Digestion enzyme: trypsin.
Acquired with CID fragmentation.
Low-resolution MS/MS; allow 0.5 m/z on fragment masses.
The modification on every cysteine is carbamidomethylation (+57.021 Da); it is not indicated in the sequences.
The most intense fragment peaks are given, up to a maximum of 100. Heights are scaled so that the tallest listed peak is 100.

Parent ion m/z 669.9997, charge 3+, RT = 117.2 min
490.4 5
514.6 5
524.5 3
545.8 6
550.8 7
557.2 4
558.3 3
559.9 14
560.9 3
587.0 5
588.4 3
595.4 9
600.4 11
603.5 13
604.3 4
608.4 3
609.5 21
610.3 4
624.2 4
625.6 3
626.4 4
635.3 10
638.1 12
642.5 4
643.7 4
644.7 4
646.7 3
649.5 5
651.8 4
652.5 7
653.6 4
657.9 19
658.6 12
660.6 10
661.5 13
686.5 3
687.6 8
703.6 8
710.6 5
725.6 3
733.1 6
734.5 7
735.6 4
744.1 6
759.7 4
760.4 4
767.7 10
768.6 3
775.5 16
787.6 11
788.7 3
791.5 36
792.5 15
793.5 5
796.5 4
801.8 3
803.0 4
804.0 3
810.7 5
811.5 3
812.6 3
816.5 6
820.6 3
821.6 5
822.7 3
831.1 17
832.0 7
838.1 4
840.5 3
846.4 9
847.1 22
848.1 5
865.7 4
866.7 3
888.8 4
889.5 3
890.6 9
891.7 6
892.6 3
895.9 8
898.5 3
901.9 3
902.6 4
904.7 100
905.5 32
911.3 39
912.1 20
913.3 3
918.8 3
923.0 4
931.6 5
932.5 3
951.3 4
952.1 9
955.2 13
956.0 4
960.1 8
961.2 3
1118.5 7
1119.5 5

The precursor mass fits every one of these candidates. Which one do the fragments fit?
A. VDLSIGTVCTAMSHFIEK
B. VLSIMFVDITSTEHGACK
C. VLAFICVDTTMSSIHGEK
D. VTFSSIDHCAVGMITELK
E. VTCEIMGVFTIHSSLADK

Choice D, VTFSSIDHCAVGMITELK.

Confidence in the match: confident
Ion assignments:
490.4 y4
559.9 b10^2
600.4 b11-18^2
603.5 y5
604.3 y5 isotope
609.5 b11^2
635.3 b6
638.1 b12^2
687.6 y12^2
703.6 b13^2
734.5 y6
735.6 y6 isotope
787.6 y14^2
791.5 y7
792.5 y7 isotope
831.1 y15^2
890.6 y8
891.7 y8 isotope
904.7 y16^2
955.2 y17^2
1118.5 b10
1119.5 b10 isotope